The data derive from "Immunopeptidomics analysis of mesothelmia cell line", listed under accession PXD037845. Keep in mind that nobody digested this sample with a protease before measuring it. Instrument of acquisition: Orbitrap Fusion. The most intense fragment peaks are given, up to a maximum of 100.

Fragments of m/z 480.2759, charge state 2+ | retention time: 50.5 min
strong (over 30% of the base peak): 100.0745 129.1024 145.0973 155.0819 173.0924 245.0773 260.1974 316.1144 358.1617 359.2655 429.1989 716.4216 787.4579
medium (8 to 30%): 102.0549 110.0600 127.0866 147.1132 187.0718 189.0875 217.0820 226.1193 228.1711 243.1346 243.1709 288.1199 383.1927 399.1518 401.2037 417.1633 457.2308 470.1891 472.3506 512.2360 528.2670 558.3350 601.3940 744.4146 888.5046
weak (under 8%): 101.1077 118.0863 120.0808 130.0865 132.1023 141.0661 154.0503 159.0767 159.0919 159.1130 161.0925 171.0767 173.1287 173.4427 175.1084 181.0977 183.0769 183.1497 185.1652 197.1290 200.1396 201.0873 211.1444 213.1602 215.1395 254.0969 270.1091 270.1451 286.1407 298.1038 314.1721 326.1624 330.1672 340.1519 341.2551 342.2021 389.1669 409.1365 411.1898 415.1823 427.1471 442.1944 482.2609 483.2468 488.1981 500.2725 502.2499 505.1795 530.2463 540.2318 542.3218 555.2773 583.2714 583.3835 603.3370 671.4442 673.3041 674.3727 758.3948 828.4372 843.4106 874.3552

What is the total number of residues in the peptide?
Its length is 9 residues.

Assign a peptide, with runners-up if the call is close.
ATADEIVKL
Est. probability: 0.99
Next best: nothing close

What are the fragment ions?
101.1077 [imm. K], 102.0549 [imm. E], 132.1023 [y(1)], 145.0973 [a(2)], 155.0819 [b(2)-H2O], 173.0924 [b(2)], 226.1193 [b(3)-H2O], 243.1709 [y(2)-NH3], 260.1974 [y(2)], 270.1091 [int TAD-H2O], 288.1199 [int TAD], 298.1038 [int ADE-H2O], 316.1144 [int ADE], 340.1519 [int DEI-H2O], 341.2551 [y(3)-H2O], 342.2021 [int EIV], 358.1617 [int DEI], 359.2655 [y(3)], 417.1633 [int TADE], 429.1989 [int ADEI], 457.2308 [int DEIV], 470.1891 [b(5)-H2O], 472.3506 [y(4)], 488.1981 [b(5)], 583.2714 [b(6)-H2O], 583.3835 [y(5)-H2O], 601.3940 [y(5)], 716.4216 [y(6)], 787.4579 [y(7)], 888.5046 [y(8)]
Further peaks fit a co-eluting peptide: SEWRNLGV (2+), giving 118.0863 [y(1)], 175.1084 [y(2)], 217.0820 [b(2)], 558.3350 [y(5)], 673.3041 [b(5)], 744.4146 [y(6)], 843.4106 [b(7)]